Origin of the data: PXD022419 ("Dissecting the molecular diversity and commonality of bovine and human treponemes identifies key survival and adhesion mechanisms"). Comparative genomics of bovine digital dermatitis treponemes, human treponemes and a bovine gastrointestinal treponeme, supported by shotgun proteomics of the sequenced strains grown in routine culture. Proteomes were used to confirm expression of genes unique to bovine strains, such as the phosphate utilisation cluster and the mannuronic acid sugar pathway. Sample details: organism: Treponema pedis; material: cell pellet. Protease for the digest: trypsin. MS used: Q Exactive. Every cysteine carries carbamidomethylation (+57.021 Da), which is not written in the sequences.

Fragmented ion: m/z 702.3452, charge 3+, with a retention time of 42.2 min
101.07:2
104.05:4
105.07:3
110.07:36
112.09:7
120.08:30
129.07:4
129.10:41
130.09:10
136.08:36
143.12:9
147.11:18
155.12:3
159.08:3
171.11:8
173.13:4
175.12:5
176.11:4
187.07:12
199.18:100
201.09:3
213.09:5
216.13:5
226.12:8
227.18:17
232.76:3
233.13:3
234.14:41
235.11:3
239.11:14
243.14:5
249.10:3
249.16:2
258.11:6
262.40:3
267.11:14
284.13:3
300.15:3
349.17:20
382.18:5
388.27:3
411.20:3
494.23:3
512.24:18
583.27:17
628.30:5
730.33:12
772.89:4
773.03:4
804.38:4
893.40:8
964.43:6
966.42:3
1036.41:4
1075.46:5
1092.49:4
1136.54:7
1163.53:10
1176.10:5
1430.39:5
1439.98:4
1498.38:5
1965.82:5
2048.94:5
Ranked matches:
1) IIGEATDNKAQAYFAYDSK [almost certain, 99%]
Elemental formula: C94H141N23O32 | Mass error: +1.2 ppm | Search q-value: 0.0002 | Observed mass: 2104.014 Da
Ion assignments:
101.07:2 "immonium Q"
104.05:4 "?"
105.07:3 "?"
110.07:36 "?"
112.09:7 "?"
120.08:30 "immonium F"
129.07:4 "?"
129.10:41 "y1-H2O"
130.09:10 "y1-NH3"
136.08:36 "immonium Y"
143.12:9 "internal IG-CO"
147.11:18 "y1"
155.12:3 "?"
159.08:3 "internal GE-CO"
171.11:8 "internal IG"
173.13:4 "?"
175.12:5 "?"
176.11:4 "?"
187.07:12 "internal GE"
199.18:100 "a2"
201.09:3 "internal EA"
213.09:5 "?"
216.13:5 "y2-H2O"
226.12:8 "?"
227.18:17 "b2"
232.76:3 "?"
233.13:3 "?"
234.14:41 "y2"
235.11:3 "internal AY"
239.11:14 "?"
243.14:5 "internal NK"
249.10:3 "?"
249.16:2 "?"
258.11:6 "internal GEA"
262.40:3 "?"
267.11:14 "?"
284.13:3 "?"
300.15:3 "internal IGE"
349.17:20 "y3"
382.18:5 "internal AYF"
388.27:3 "?"
411.20:3 "?"
494.23:3 "y4-H2O"
512.24:18 "y4"
583.27:17 "y5"
628.30:5 "?"
730.33:12 "y6"
772.89:4 "?"
773.03:4 "?"
804.38:4 "?"
893.40:8 "y7"
964.43:6 "y8"
966.42:3 "?"
1036.41:4 "?"
1075.46:5 "y9-NH3"
1092.49:4 "y9"
1136.54:7 "?"
1163.53:10 "y10"
1176.10:5 "?"
1430.39:5 "?"
1439.98:4 "?"
1498.38:5 "?"
1965.82:5 "?"
2048.94:5 "?"